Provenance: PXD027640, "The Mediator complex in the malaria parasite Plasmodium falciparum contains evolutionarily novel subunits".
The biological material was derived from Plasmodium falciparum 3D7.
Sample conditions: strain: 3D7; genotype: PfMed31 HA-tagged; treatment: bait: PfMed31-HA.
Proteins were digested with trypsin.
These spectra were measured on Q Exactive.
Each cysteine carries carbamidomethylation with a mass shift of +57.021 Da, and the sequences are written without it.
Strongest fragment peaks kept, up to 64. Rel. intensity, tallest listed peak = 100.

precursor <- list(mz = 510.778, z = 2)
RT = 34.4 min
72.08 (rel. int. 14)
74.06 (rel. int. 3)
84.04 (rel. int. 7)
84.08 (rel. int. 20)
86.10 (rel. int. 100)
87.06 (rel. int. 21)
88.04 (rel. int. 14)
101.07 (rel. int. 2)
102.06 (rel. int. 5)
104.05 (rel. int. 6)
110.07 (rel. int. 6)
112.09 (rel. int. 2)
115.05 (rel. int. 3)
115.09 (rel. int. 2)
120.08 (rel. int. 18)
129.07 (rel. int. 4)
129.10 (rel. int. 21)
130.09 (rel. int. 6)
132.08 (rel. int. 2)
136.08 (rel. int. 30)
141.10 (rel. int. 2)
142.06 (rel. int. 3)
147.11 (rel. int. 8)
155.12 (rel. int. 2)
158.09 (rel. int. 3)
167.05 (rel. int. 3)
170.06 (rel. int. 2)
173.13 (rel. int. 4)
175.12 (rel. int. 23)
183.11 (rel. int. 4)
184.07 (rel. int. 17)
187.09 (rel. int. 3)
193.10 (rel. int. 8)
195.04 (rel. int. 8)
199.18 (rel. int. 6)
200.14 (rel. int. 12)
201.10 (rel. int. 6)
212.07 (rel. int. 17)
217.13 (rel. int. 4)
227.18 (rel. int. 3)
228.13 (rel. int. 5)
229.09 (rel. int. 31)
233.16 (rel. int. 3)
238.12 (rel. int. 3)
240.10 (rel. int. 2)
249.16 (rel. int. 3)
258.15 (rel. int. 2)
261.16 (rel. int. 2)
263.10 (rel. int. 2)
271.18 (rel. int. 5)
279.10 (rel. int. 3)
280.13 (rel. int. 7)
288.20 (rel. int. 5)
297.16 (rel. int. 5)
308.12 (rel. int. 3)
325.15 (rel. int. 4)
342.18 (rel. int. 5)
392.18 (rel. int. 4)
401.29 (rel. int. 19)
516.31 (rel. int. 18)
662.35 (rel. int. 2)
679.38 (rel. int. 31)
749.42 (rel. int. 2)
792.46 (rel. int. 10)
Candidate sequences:
  NNIYDILR, probability 0.99
Mods: none
Intensity explained: 63%
Protein match: Uncharacterized protein (PF3D7_1026000, Q8IJE1)
Position in protein: 5-12
Species: Plasmodium falciparum
Order not fixed by the main ion series: none
Explained peaks:
175.12	y1 +R
288.20	y2 +L
401.29	y3 +I
516.31	y4 +D
679.38	y5 +Y
792.46	y6 +I
229.09	b2 +NN
342.18	b3 +I
158.09	y1-NH3
271.18	y2-NH3
662.35	y5-NH3
212.07	b2-NH3
325.15	b3-NH3
87.06	a1
201.10	a2
199.18	int(IL-CO)
200.14	int(NI-CO)
227.18	int(IL)
228.13	int(NI)
279.10	int(YD)
392.18	int(IYD)
86.10	Imm-L/I
88.04	Imm-D
112.09	Imm-R-NH3
136.08	Imm-Y